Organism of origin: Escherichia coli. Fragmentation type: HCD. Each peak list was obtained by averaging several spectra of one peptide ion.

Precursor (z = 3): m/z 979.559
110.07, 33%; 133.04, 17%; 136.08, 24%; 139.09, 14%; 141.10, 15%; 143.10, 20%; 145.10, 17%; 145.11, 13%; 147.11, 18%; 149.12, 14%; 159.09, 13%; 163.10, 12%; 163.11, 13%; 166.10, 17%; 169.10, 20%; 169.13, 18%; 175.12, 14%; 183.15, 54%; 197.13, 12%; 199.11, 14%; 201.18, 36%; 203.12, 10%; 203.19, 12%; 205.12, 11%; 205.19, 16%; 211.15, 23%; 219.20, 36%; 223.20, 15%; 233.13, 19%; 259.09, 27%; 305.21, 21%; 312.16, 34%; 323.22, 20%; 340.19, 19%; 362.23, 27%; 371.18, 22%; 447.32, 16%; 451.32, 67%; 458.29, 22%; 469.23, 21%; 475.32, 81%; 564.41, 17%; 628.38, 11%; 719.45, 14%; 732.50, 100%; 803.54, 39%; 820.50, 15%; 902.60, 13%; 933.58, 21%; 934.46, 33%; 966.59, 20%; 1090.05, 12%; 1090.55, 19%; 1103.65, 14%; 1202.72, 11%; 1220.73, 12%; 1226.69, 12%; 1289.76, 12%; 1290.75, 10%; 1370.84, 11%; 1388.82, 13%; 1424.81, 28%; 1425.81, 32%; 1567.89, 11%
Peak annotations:
imm C(cam) 133.04
cleaved tag 305.21
PIE internal 340.19
b1 362.23
C(cam)PI internal 371.18
a2 447.32
y1 451.32
PIEE internal 469.23
b2 475.32
y2 564.41
y9-H2O++ 628.38
b4 719.45
y4 732.50
y5 803.54
b5 820.50
y6 902.60
b6 933.58
b8-H2O 1103.65
b9-H2O 1202.72
b9 1220.73
b10-H2O 1289.76
b10-H2O 13C 1290.75
y10 1370.84
b11-H2O 1388.82
Peptide call: (itraq8)-GIPFTLSTVSVC(cam)PIEEVAPAIK(itraq8)
Conf.: 0.99
Also possible: n/a
Formula: C120[13C]14H222N30[15N]2O38S
Calculated monoisotopic mass: 2935.6554 Da
Intensity explained: 43%
Bonds covered: 12 of 21
Protein match: L-lactate dehydrogenase (lldD, P33232)
Taxon: Escherichia coli
Order not shown by the fragments: P3-F4, S7-V9, S10-C12, P13-E16, P19-A20